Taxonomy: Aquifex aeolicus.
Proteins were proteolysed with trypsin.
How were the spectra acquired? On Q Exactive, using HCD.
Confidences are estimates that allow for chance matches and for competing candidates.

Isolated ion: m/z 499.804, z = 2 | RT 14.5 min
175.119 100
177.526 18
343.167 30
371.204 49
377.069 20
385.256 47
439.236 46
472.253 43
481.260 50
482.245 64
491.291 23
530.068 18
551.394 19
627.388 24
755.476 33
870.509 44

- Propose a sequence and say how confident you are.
  KDKEIPLR
Confidence: secure, 99%

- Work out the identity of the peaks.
  y1 at 175.119, y3 at 385.256, prec-NH3++ at 491.291, y5 at 627.388, y6 at 755.476, y7 at 870.509

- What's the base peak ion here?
  Peak m/z 175.119 -> y1: the last residue (R), charge 1+.

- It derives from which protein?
  mannose-1-phosphate guanylyltransferase (xanB, O66852), residues 375 to 382.

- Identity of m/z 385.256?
  m/z 385.256 is assigned as y3, that is, the last 3 residues (PLR), charge 1+.